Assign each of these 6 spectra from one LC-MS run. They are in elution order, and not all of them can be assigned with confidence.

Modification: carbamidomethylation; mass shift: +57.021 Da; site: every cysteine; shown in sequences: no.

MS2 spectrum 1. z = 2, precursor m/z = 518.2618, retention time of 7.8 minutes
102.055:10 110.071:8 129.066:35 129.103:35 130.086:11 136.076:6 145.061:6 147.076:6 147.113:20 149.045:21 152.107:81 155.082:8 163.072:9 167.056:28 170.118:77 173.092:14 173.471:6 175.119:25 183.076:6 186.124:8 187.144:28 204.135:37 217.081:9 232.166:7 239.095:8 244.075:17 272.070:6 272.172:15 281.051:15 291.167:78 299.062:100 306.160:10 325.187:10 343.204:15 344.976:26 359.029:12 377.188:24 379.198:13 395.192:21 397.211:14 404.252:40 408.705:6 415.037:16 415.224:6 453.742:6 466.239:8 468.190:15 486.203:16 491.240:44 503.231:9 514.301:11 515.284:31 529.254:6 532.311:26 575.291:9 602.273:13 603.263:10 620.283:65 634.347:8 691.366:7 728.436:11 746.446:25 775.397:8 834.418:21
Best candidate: ECK[hydroxyisobutyryl]QLSGK
Conf.: fairly confident, 90%
Theoretical neutral mass: 1034.5066 Da
Explained intensity: 29%
Protein match: Cortactin-binding protein 2 (Cttnbp2, B9EJA2)
Position in protein: 176-183
Protein's organism: Mus musculus
Observed mass: 1034.509 Da
Ions assigned:
102.055 10 a(1)
110.071 8 n/a
129.066 35 n/a
129.103 35 y(1)-H2O
130.086 11 y(1)-NH3
136.076 6 n/a
145.061 6 n/a
147.076 6 n/a
147.113 20 y(1)
149.045 21 n/a
152.107 81 n/a
155.082 8 n/a
163.072 9 n/a
167.056 28 n/a
170.118 77 n/a
173.092 14 n/a
173.471 6 n/a
175.119 25 n/a
183.076 6 n/a
186.124 8 y(2)-H2O
187.144 28 n/a
204.135 37 y(2)
217.081 9 n/a
232.166 7 n/a
239.095 8 n/a
244.075 17 n/a
272.070 6 b(2)-H2O
272.172 15 n/a
281.051 15 n/a
291.167 78 y(3)
299.062 100 n/a
306.160 10 n/a
325.187 10 n/a
343.204 15 n/a
344.976 26 n/a
359.029 12 n/a
377.188 24 n/a
379.198 13 n/a
395.192 21 n/a
397.211 14 n/a
404.252 40 y(4)
408.705 6 n/a
415.037 16 n/a
415.224 6 n/a
453.742 6 y(7) 2+
466.239 8 n/a
468.190 15 n/a
486.203 16 b(3)-H2O
491.240 44 n/a
503.231 9 int. CK[hydroxyisobutyryl]Q
514.301 11 y(5)-H2O
515.284 31 y(5)-NH3
529.254 6 n/a
532.311 26 y(5)
575.291 9 n/a
602.273 13 n/a
603.263 10 n/a
620.283 65 n/a
634.347 8 n/a
691.366 7 n/a
728.436 11 y(6)-H2O
746.446 25 y(6)
775.397 8 n/a
834.418 21 n/a

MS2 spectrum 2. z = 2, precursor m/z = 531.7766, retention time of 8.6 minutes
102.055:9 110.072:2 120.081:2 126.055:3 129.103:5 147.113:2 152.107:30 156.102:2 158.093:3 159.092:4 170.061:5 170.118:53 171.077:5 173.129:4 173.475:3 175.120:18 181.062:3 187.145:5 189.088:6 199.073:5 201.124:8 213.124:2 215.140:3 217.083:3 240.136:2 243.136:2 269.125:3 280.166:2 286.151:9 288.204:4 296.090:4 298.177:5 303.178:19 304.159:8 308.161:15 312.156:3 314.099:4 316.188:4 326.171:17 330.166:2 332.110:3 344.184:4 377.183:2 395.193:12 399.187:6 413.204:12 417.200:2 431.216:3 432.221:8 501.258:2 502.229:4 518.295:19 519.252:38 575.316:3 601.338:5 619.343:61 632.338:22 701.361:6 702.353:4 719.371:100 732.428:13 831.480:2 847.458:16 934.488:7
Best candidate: EK[hydroxyisobutyryl]SLSEQR
Conf.: fairly confident, 90%
Theoretical neutral mass: 1061.5353 Da
Explained intensity: 51%
Observed mass: 1061.539 Da
Ions assigned:
102.055 9 a(1)
110.072 2 n/a
120.081 2 n/a
126.055 3 n/a
129.103 5 n/a
147.113 2 n/a
152.107 30 n/a
156.102 2 n/a
158.093 3 y(1)-NH3
159.092 4 n/a
170.061 5 n/a
170.118 53 n/a
171.077 5 n/a
173.129 4 int. SL-CO
173.475 3 n/a
175.120 18 y(1)
181.062 3 n/a
187.145 5 n/a
189.088 6 int. SE-CO
199.073 5 int. SE-H2O
201.124 8 int. SL
213.124 2 n/a
215.140 3 n/a
217.083 3 int. SE
240.136 2 n/a
243.136 2 n/a
269.125 3 n/a
280.166 2 n/a
286.151 9 y(2)-NH3
288.204 4 n/a
296.090 4 n/a
298.177 5 n/a
303.178 19 y(2)
304.159 8 n/a
308.161 15 y(5)-NH3 2+
312.156 3 int. LSE-H2O
314.099 4 n/a
316.188 4 a(2)
326.171 17 b(2)-H2O
330.166 2 int. LSE
332.110 3 n/a
344.184 4 b(2)
377.183 2 n/a
395.193 12 n/a
399.187 6 n/a
413.204 12 b(3)-H2O
417.200 2 int. SLSE
431.216 3 b(3)
432.221 8 y(3)
501.258 2 n/a
502.229 4 y(4)-NH3
518.295 19 n/a
519.252 38 y(4)
575.316 3 n/a
601.338 5 n/a
619.343 61 n/a
632.338 22 y(5)
701.361 6 y(6)-H2O
702.353 4 y(6)-NH3
719.371 100 y(6)
732.428 13 n/a
831.480 2 n/a
847.458 16 n/a
934.488 7 n/a

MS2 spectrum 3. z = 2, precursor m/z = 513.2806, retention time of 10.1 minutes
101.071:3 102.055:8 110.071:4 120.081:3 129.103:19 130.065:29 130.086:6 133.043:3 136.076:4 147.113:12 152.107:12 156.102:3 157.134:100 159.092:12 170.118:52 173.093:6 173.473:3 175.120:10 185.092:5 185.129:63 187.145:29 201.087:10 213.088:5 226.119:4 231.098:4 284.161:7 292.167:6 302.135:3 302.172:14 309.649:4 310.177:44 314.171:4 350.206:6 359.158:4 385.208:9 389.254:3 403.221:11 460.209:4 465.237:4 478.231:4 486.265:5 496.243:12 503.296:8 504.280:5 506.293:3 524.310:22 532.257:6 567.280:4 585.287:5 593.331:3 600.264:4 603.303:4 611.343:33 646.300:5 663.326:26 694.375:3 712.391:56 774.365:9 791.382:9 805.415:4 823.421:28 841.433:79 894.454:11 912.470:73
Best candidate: LAETSK[hydroxyisobutyryl]YK
Conf.: fairly confident, 90%
Theoretical neutral mass: 1024.5441 Da
Explained intensity: 68%
Protein match: Phospholipid-transporting ATPase IA (Atp8a1, P70704)
Position in protein: 582-589
Protein's organism: Mus musculus
Observed mass: 1024.547 Da
Ions assigned:
101.071 3 n/a
102.055 8 Imm-E
110.071 4 n/a
120.081 3 n/a
129.103 19 y(1)-H2O
130.065 29 n/a
130.086 6 y(1)-NH3
133.043 3 n/a
136.076 4 Imm-Y
147.113 12 y(1)
152.107 12 n/a
156.102 3 n/a
157.134 100 a(2)
159.092 12 n/a
170.118 52 n/a
173.093 6 int. AE-CO
173.473 3 n/a
175.120 10 n/a
185.092 5 n/a
185.129 63 b(2)
187.145 29 n/a
201.087 10 int. AE
213.088 5 int. ET-H2O
226.119 4 n/a
231.098 4 int. ET
284.161 7 int. SK[hydroxyisobutyryl]-H2O
292.167 6 y(2)-H2O
302.135 3 int. AET
302.172 14 int. SK[hydroxyisobutyryl]
309.649 4 n/a
310.177 44 y(2)
314.171 4 b(3)
350.206 6 n/a
359.158 4 n/a
385.208 9 int. TSK[hydroxyisobutyryl]-H2O
389.254 3 n/a
403.221 11 int. TSK[hydroxyisobutyryl]
460.209 4 n/a
465.237 4 int. SK[hydroxyisobutyryl]Y
478.231 4 n/a
486.265 5 n/a
496.243 12 n/a
503.296 8 n/a
504.280 5 p-H2O 2+
506.293 3 n/a
524.310 22 y(3)
532.257 6 n/a
567.280 4 n/a
585.287 5 n/a
593.331 3 y(4)-H2O
600.264 4 n/a
603.303 4 n/a
611.343 33 y(4)
646.300 5 n/a
663.326 26 n/a
694.375 3 y(5)-H2O
712.391 56 y(5)
774.365 9 n/a
791.382 9 n/a
805.415 4 n/a
823.421 28 y(6)-H2O
841.433 79 y(6)
894.454 11 y(7)-H2O
912.470 73 y(7)

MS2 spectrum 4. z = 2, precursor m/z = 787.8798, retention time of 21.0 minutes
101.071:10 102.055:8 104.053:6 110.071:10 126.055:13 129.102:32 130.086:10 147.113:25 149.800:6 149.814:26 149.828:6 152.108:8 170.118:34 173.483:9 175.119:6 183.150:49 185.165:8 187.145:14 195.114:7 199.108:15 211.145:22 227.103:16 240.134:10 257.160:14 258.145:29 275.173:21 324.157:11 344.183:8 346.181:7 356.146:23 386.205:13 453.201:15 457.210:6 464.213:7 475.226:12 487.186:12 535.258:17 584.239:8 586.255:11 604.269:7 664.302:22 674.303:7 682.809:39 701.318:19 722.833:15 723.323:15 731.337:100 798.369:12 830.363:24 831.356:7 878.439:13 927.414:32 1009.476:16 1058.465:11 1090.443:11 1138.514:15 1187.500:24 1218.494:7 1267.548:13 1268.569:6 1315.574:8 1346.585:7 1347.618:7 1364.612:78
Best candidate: IPPEEMK[hydroxyisobutyryl]EMEQK
Conf.: fairly confident, 90%
Theoretical neutral mass: 1573.7368 Da
Explained intensity: 73%
Protein match: Cytoplasmic dynein 1 light intermediate chain 1 (Dync1li1, Q8R1Q8)
Position in protein: 178-189
Protein's organism: Mus musculus
Observed mass: 1573.745 Da
Ions assigned:
101.071 10 Imm-Q
102.055 8 Imm-E
104.053 6 Imm-M
110.071 10 n/a
126.055 13 n/a
129.102 32 y(1)-H2O
130.086 10 y(1)-NH3
147.113 25 y(1)
149.800 6 n/a
149.814 26 n/a
149.828 6 n/a
152.108 8 n/a
170.118 34 n/a
173.483 9 n/a
175.119 6 n/a
183.150 49 a(2)
185.165 8 n/a
187.145 14 n/a
195.114 7 int. PP
199.108 15 int. PE-CO
211.145 22 b(2)
227.103 16 int. PE
240.134 10 n/a
257.160 14 y(2)-H2O
258.145 29 y(2)-NH3
275.173 21 y(2)
324.157 11 int. PPE
344.183 8 int. K[hydroxyisobutyryl]E
346.181 7 int. MK[hydroxyisobutyryl]
356.146 23 int. PEE
386.205 13 y(3)-H2O
453.201 15 int. PPEE
457.210 6 int. EMK[hydroxyisobutyryl]-H2O
464.213 7 n/a
475.226 12 int. EMK[hydroxyisobutyryl]
487.186 12 int. PEEM
535.258 17 y(4)
584.239 8 int. PPEEM
586.255 11 n/a
604.269 7 int. EEMK[hydroxyisobutyryl]
664.302 22 y(5)
674.303 7 y(10)-NH3 2+
682.809 39 y(10) 2+
701.318 19 int. PEEMK[hydroxyisobutyryl]
722.833 15 y(11)-NH3 2+
723.323 15 n/a
731.337 100 y(11) 2+
798.369 12 int. PPEEMK[hydroxyisobutyryl]
830.363 24 int. PEEMK[hydroxyisobutyryl]E
831.356 7 n/a
878.439 13 y(6)
927.414 32 n/a
1009.476 16 y(7)
1058.465 11 n/a
1090.443 11 n/a
1138.514 15 y(8)
1187.500 24 n/a
1218.494 7 n/a
1267.548 13 y(9)
1268.569 6 n/a
1315.574 8 n/a
1346.585 7 y(10)-H2O
1347.618 7 n/a
1364.612 78 y(10)

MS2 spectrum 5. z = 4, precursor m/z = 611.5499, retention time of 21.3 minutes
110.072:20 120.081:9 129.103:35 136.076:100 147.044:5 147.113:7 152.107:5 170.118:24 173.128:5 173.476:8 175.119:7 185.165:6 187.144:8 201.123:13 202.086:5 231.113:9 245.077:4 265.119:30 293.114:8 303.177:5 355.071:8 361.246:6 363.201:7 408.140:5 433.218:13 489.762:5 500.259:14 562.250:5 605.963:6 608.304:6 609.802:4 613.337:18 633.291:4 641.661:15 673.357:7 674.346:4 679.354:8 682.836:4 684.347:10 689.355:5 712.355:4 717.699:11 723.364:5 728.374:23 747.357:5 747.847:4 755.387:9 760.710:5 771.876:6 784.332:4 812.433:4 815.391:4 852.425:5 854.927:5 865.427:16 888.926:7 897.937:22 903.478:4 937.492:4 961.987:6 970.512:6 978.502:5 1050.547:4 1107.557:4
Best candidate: YEDIKSK[hydroxyisobutyryl]EEQELHDIHSTR
Conf.: leaning, 70%
Not ruled out: YEDIK[hydroxyisobutyryl]SKEEQELHDIHSTR (doubtful, 20%)
Protein match: Neuronal membrane glycoprotein M6-a (Gpm6a, P35802)
Position in protein: 251-269
Protein's organism: Mus musculus
Observed mass: 2442.170 Da
Ions assigned for the first candidate:
110.072 20 Imm-H
120.081 9 n/a
129.103 35 n/a
136.076 100 Imm-Y
147.044 5 n/a
147.113 7 n/a
152.107 5 n/a
170.118 24 n/a
173.128 5 n/a
173.476 8 n/a
175.119 7 y(1)
185.165 6 n/a
187.144 8 n/a
201.123 13 n/a
202.086 5 n/a
231.113 9 n/a
245.077 4 int. ED
265.119 30 a(2)
293.114 8 b(2)
303.177 5 n/a
355.071 8 n/a
361.246 6 n/a
363.201 7 y(3)
408.140 5 b(3)
433.218 13 y(7) 2+
489.762 5 y(8) 2+
500.259 14 y(4)
562.250 5 n/a
605.963 6 n/a
608.304 6 n/a
609.802 4 y(10)-NH3 2+
613.337 18 y(5)
633.291 4 n/a
641.661 15 y(15) 3+
673.357 7 n/a
674.346 4 n/a
679.354 8 y(16) 3+
682.836 4 y(11) 2+
684.347 10 n/a
689.355 5 n/a
712.355 4 n/a
717.699 11 y(17) 3+
723.364 5 n/a
728.374 23 y(6)
747.357 5 y(12) 2+
747.847 4 n/a
755.387 9 n/a
760.710 5 y(18) 3+
771.876 6 n/a
784.332 4 n/a
812.433 4 n/a
815.391 4 n/a
852.425 5 n/a
854.927 5 n/a
865.427 16 y(7)
888.926 7 y(14)-H2O 2+
897.937 22 y(14) 2+
903.478 4 n/a
937.492 4 n/a
961.987 6 y(15) 2+
970.512 6 n/a
978.502 5 y(8)
1050.547 4 n/a
1107.557 4 y(9)

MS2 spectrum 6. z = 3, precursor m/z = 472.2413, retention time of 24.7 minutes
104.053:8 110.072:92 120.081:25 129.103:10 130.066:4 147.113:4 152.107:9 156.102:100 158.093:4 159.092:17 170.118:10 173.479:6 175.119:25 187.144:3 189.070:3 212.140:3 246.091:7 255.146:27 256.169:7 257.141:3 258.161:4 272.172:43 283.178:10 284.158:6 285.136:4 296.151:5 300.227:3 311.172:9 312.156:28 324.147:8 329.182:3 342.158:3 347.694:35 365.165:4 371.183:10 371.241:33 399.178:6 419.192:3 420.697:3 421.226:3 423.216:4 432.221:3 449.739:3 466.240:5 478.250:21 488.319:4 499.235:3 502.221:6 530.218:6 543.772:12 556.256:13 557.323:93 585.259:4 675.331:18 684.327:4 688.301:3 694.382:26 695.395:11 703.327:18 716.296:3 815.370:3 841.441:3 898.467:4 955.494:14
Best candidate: QK[Lactyl]MGGFHWVPR
Conf.: fairly confident, 90%
Theoretical neutral mass: 1413.6976 Da
Explained intensity: 70%
Observed mass: 1413.702 Da
Ions assigned:
104.053 8 Imm-M
110.072 92 Imm-H
120.081 25 Imm-F
129.103 10 n/a
130.066 4 n/a
147.113 4 n/a
152.107 9 n/a
156.102 100 n/a
158.093 4 y(1)-NH3
159.092 17 Imm-W
170.118 10 n/a
173.479 6 n/a
175.119 25 y(1)
187.144 3 n/a
189.070 3 int. MG
212.140 3 n/a
246.091 7 int. MGG
255.146 27 y(2)-NH3
256.169 7 n/a
257.141 3 int. FH-CO
258.161 4 n/a
272.172 43 y(2)
283.178 10 n/a
284.158 6 n/a
285.136 4 int. FH
296.151 5 int. HW-CO
300.227 3 n/a
311.172 9 b(2)-H2O
312.156 28 b(2)-NH3
324.147 8 int. HW
329.182 3 b(2)
342.158 3 int. GFH
347.694 35 y(5) 2+
365.165 4 n/a
371.183 10 n/a
371.241 33 y(3)
399.178 6 int. GGFH
419.192 3 n/a
420.697 3 b(7)-H2O 2+
421.226 3 y(6) 2+
423.216 4 int. HWV
432.221 3 n/a
449.739 3 y(7) 2+
466.240 5 p-H2O 3+
478.250 21 y(8) 2+
488.319 4 n/a
499.235 3 b(4)-H2O
502.221 6 n/a
530.218 6 n/a
543.772 12 y(9) 2+
556.256 13 b(5)-H2O
557.323 93 y(4)
585.259 4 n/a
675.331 18 n/a
684.327 4 n/a
688.301 3 n/a
694.382 26 y(5)
695.395 11 n/a
703.327 18 b(6)-H2O
716.296 3 n/a
815.370 3 n/a
841.441 3 y(6)
898.467 4 y(7)
955.494 14 y(8)

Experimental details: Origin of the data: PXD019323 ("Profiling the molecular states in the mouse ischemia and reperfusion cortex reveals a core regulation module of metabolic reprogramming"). organism=Mus musculus. Brain tissue lysed in 8 M urea, reduced, alkylated, trypsin digested; lactylpeptides enriched with pan anti-lactyllysine antibody beads; nanoLC (EASY-nLC 1000, 15 cm C18) on Q Exactive Plus, DDA top 12. Protease: trypsin. Measured on Q Exactive Plus (HCD).